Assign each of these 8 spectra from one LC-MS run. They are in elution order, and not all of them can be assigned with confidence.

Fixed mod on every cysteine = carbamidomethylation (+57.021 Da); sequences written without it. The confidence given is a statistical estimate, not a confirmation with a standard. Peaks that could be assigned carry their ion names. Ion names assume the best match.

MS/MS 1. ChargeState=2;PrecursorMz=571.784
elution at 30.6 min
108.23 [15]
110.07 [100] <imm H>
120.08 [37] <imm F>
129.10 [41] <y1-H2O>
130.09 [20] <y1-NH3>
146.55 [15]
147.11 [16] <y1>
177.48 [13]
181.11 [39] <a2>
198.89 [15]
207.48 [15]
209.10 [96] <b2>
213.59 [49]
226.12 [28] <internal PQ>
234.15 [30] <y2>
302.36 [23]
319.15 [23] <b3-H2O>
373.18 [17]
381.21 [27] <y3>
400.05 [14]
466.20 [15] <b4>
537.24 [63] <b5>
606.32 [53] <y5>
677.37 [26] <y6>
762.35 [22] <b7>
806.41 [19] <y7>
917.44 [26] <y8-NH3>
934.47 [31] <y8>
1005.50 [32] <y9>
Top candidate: HAQEAPQFSK
Chance of being right: 0.99
Other candidates: none
Bond coverage: 8 of 9 | Taxon: Saccharomyces cerevisiae

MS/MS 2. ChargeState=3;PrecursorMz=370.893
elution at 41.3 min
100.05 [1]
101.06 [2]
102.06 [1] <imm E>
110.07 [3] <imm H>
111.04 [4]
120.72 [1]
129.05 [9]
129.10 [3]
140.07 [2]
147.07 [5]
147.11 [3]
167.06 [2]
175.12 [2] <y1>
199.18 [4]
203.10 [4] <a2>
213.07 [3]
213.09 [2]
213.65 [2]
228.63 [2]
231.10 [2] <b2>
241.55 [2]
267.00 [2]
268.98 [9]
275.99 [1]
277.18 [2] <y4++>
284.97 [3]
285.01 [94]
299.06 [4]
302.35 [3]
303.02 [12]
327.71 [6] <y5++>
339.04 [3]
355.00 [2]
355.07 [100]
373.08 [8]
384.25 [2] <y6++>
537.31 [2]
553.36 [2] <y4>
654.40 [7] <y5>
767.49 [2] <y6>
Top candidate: TELITHLKR
Chance of being right: 0.90
Other candidates: none
Bond coverage: 5 of 8 | Taxon: Saccharomyces cerevisiae

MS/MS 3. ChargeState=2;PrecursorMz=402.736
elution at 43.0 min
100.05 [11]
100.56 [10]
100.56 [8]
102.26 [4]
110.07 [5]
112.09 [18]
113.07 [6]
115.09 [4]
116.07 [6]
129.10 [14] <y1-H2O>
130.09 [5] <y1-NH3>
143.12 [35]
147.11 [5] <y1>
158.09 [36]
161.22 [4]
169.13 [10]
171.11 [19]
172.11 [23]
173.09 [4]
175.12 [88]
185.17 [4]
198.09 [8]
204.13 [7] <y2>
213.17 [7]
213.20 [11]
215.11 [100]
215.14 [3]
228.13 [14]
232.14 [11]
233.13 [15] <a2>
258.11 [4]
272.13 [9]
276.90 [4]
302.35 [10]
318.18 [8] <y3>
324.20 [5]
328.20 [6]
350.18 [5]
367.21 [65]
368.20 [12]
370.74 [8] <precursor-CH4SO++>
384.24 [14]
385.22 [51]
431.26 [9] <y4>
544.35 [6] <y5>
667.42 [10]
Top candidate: M[Oxidation]LIINGK
Chance of being right: 0.90
Other candidates: none
Bond coverage: 5 of 6 | Taxon: Saccharomyces cerevisiae

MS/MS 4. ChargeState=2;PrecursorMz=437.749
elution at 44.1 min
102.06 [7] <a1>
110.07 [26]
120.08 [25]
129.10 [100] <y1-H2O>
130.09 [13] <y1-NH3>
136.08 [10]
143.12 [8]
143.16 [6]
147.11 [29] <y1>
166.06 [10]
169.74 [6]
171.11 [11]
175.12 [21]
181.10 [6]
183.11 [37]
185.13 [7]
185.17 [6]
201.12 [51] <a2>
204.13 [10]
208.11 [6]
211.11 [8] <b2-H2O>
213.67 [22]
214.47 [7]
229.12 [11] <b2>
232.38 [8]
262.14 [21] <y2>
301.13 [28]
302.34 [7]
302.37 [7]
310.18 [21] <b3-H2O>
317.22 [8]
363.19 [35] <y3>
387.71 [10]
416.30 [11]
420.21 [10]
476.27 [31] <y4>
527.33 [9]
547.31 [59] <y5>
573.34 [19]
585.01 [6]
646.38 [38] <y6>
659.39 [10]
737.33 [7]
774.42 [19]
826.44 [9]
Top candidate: EVVALTDK
Chance of being right: 0.99
Other candidates: none
Bond coverage: 6 of 7 | Taxon: Saccharomyces cerevisiae

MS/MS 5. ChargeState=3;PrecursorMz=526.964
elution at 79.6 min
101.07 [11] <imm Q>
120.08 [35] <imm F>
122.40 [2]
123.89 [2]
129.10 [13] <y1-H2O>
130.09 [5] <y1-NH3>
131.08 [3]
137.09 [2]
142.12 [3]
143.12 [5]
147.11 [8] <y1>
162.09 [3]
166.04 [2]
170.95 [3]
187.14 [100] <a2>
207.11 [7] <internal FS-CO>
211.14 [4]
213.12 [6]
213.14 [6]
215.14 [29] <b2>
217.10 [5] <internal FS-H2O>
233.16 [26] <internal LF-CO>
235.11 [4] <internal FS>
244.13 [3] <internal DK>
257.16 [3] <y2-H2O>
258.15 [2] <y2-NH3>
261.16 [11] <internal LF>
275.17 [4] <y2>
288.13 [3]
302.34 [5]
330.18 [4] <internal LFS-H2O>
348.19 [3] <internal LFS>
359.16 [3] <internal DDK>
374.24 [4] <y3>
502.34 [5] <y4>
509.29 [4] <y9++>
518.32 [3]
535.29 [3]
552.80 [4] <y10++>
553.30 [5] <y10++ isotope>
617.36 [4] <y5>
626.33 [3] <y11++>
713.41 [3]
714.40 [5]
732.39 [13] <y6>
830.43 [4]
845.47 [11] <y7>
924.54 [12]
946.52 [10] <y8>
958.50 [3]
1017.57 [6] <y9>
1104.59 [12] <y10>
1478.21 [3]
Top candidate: TLLFSATLDDKVQK
Chance of being right: 0.99
Other candidates: none
Bond coverage: 12 of 13 | Taxon: Saccharomyces cerevisiae

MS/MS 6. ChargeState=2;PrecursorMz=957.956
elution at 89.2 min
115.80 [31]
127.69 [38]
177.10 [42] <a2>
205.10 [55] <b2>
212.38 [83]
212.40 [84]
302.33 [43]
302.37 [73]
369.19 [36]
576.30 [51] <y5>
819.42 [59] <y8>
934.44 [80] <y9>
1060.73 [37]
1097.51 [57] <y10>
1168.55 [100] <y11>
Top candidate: GFVGGTDIAYDTAAGLCAR
Chance of being right: 0.90
Other candidates: none
Bond coverage: 6 of 18 | Taxon: Saccharomyces cerevisiae

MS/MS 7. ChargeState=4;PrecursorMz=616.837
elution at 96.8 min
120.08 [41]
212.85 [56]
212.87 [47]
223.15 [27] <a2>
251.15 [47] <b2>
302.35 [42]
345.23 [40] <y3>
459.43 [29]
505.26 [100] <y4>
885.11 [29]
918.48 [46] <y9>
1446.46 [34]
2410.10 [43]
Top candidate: HIISEDALTKDPILSGGVICLGR
Chance of being right: 0.60
Other candidates: none

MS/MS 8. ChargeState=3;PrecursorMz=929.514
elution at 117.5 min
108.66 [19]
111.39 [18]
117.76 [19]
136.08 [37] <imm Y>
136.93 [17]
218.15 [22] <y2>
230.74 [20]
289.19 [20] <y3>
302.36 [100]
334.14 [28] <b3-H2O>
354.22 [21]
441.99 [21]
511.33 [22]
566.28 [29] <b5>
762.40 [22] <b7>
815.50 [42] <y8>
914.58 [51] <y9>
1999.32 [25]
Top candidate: TSYITPVPGGVGPMTVAMLVSNVLLAAK
Chance of being right: 0.60
Other candidates: none

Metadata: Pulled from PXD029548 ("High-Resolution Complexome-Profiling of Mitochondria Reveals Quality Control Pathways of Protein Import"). Sample origin: Saccharomyces cerevisiae. Sample details: material: isolated mitochondria; extract: digitonin-solubilised protein complexes, blue native gel slice; fraction: gel slice 113. The protein sample was treated with trypsin for digestion. The measurements were made on Orbitrap Exploris 480.